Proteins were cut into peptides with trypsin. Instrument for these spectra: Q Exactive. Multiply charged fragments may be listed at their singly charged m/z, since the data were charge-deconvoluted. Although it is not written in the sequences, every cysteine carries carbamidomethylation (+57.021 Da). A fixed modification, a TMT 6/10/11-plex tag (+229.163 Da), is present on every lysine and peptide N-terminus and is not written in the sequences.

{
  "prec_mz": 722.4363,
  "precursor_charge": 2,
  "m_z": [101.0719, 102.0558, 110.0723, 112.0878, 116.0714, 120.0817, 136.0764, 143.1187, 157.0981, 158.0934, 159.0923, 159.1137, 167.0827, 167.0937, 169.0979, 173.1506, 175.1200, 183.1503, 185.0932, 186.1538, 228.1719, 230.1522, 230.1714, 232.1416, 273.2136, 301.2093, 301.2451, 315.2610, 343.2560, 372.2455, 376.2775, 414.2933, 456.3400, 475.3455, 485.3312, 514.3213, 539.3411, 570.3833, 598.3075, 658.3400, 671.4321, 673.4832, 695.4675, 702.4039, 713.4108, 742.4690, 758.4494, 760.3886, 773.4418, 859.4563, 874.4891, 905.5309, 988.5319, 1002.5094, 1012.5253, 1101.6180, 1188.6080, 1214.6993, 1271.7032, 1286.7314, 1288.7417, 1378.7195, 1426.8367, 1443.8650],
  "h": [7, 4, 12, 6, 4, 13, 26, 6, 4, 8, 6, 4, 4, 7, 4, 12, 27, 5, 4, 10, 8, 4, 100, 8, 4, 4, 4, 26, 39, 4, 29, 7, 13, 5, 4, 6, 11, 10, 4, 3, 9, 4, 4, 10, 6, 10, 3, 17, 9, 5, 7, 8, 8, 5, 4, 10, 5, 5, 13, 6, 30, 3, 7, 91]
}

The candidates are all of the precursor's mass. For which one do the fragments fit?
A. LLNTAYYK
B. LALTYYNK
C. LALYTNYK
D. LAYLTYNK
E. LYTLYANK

A, peptide LLNTAYYK. Totals of matched b and y ions: 13 for A, 4 for B, 6 for C, 4 for D and 3 for E.

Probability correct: 99%
Fragment matches:
376.2775,y(1)
539.3411,y(2)
702.4039,y(3)
773.4418,y(4)
874.4891,y(5)
988.5319,y(6)
1101.6180,y(7)
343.2560,b(1)
456.3400,b(2)
570.3833,b(3)
671.4321,b(4)
742.4690,b(5)
905.5309,b(6)
315.2610,a(1)
1443.8650,parent
136.0764,Y immonium
230.1714,cleaved tag